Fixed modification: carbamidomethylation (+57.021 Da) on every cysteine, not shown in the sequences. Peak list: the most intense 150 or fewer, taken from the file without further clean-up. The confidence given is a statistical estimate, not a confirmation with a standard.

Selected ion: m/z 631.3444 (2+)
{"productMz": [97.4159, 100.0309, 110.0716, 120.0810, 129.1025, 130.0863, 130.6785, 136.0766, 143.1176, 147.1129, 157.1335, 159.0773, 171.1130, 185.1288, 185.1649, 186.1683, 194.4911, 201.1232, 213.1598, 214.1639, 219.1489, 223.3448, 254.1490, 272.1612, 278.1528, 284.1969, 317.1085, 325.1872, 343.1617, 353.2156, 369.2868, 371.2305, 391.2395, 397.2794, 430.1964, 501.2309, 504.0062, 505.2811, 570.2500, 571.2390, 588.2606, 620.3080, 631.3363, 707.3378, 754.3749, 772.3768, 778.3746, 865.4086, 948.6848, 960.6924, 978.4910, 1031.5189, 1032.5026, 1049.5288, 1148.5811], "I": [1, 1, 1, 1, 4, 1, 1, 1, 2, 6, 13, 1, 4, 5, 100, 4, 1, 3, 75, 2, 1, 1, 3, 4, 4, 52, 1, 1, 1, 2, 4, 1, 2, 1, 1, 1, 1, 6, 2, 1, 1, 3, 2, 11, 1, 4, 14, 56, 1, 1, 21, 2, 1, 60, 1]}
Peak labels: 147.1129 -> y1 +K; 278.1528 -> y2 +M; 391.2395 -> y3 +L; 505.2811 -> y4 +N; 620.3080 -> y5 +D; 707.3378 -> y6 +S; 778.3746 -> y7 +A; 865.4086 -> y8 +S; 978.4910 -> y9 +L; 1049.5288 -> y10 +A; 213.1598 -> b2 +IV; 284.1969 -> b3 +A; 397.2794 -> b4 +L; 129.1025 -> y1-H2O; 130.0863 -> y1-NH3; 1031.5189 -> y10-H2O; 1032.5026 -> y10-NH3; 185.1649 -> a2; 369.2868 -> a4; 143.1176 -> internal VA-CO; 157.1335 -> internal AL-CO; 159.0773 -> internal SA; 171.1130 -> internal VA; 185.1288 -> internal AL; 201.1232 -> internal LS; 254.1490 -> internal ALS-H2O; 272.1612 -> internal ALS; 317.1085 -> internal SDN; 343.1617 -> internal DNL; 371.2305 -> internal VALS; 430.1964 -> internal SDNL; 186.1683 -> a2 iso1; 214.1639 -> b2 iso1
Peptide: IVALSASDNLMK 99%
Theoretical neutral mass: 1260.6748 Da; Precursor error: -0.4 ppm; Matched intensity: 95%; Cleavages seen: 10 of 11; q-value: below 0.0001; Protein match: Putative [LysW]-L-2-aminoadipate/[LysW]-L-glutamate phosphate reductase (argC, A0A060HRX8); Protein positions: 309-320; Precursor neutral mass: 1260.674 Da; Residues the ladder does not order: I1-V2

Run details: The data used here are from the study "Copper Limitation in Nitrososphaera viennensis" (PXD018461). Organism: Nitrososphaera viennensis EN76. Sample details: strain: EN76; material: cells; treatment: copper limitation (TETA chelator); time: 13 days; extract: TRIzol protein extract. The digesting enzyme was trypsin. Spectra were acquired on Q Exactive Plus. Peaks come from MaxQuant's processed lists, in which most multiply charged fragments are given as 1+.